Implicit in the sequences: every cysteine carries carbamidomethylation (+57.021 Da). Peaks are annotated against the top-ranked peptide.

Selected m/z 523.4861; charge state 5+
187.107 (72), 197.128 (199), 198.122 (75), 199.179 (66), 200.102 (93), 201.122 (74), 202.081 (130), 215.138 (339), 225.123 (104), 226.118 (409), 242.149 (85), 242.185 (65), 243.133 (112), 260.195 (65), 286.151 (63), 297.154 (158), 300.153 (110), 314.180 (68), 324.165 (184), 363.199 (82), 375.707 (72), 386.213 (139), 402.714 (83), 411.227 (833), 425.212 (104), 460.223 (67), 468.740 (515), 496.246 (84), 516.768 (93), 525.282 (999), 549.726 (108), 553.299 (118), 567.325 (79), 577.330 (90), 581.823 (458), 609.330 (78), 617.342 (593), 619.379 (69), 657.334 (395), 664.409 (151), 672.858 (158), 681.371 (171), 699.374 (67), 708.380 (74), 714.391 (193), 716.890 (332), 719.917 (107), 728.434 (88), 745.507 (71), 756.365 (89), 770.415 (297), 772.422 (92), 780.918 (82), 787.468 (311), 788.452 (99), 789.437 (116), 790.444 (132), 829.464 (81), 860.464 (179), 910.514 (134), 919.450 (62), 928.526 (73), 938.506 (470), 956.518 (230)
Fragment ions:
m/z 386.213: y3 +PNR
m/z 375.707: y6^2 +AHR
m/z 411.227: y7^2 +A
m/z 468.740: y8^2 +D
m/z 525.282: y9^2 +I
m/z 581.823: y10^2 +I
m/z 617.342: y11^2 +A
m/z 681.371: y12^2 +Q
m/z 716.890: y13^2 +A
m/z 780.918: y14^2 +Q
m/z 553.299: y15^3 +P
m/z 609.330: y17^3 +PA
m/z 243.133: b2 +EL
m/z 956.518: b8
m/z 402.714: y7-NH3^2
m/z 919.450: y8-NH3
m/z 460.223: y8-NH3^2
m/z 516.768: y9-NH3^2
m/z 672.858: y12-NH3^2
m/z 708.380: y13-NH3^2
m/z 225.123: b2-H2O
m/z 657.334: b5-H2O
m/z 770.415: b6-H2O
m/z 938.506: b8-H2O
m/z 215.138: a2
m/z 928.526: a8
m/z 198.122: int. PQ-CO
m/z 200.102: int. QA
m/z 226.118: int. PQ
m/z 286.151: int. ER
m/z 297.154: int. APQ
m/z 300.153: int. IDA
m/z 425.212: int. PQAQ
Proposed sequence: ELFERLPAPQAQAIIDAAHRPNR
How sure: 0.99
Theoretical neutral mass: 2612.3936 Da; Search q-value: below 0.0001; From protein: Uncharacterized protein (PHATRDRAFT_46336, B7G0V7); Species: Phaeodactylum tricornutum; Precursor neutral mass: 2612.394 Da; Order not shown by the fragments: E1-L2, F3-L6, P7-A8, A18-R20, P21-R23

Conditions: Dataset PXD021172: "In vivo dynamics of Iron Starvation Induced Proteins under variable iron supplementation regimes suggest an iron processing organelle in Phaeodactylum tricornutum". The sample derives from Phaeodactylum tricornutum. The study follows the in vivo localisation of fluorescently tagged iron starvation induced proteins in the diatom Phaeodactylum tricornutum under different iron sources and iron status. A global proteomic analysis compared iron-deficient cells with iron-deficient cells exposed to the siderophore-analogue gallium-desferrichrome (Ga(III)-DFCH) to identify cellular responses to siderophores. Experimental condition: material: cells. Proteolysis was carried out with trypsin. Spectrometer: Q Exactive Plus.